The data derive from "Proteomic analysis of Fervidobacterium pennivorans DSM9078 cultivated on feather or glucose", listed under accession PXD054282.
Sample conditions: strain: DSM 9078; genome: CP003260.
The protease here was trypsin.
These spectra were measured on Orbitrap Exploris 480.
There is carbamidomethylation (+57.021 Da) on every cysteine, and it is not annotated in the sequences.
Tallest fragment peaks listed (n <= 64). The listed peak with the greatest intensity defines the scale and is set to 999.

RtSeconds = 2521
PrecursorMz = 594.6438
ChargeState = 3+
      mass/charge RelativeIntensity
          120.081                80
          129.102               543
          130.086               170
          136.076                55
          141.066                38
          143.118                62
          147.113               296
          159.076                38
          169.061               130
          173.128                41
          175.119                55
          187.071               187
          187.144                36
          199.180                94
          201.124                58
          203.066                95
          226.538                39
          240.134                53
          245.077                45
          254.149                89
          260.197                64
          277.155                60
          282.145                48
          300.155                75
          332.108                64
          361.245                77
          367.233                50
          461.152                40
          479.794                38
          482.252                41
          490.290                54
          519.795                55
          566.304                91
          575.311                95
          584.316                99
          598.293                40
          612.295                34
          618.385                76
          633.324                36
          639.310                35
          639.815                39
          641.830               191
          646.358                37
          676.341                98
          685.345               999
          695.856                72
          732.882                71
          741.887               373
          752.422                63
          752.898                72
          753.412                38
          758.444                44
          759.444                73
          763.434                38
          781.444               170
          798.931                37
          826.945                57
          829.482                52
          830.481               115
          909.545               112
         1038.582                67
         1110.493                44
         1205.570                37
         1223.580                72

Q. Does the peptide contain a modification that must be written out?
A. No, none.

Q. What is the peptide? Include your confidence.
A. EGLLSDEEKYKETIK 99%

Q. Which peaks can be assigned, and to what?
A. {"y11++": 685.345, "y1-H2O": 129.102, "y12++": 741.887, "y1": 147.113, "y10++": 641.830, "b2": 187.071, "y6": 781.444, "y1-NH3": 130.086, "b2-H2O": 169.061, "y7": 909.545, "y9++": 584.316, "y11-H2O++": 676.341, "SD internal": 203.066, "y9-H2O++": 575.311, "y3": 361.245, "y5": 618.385, "b3": 300.155, "y12-H2O++": 732.882, "y8": 1038.582, "y2": 260.197, "SDE internal": 332.108, "LS internal": 201.124, "y14++": 826.945, "y8++": 519.795, "imm. Y": 136.076, "y4": 490.290, "b3-H2O": 282.145, "DE internal": 245.077, "LS-CO internal": 173.128, "SDEE internal": 461.152, "a2": 159.076, "y6-H2O": 763.434}

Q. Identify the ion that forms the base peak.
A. It is y11++ at m/z 685.345: the last 11 residues (SDEEKYKETIK), charge 2+.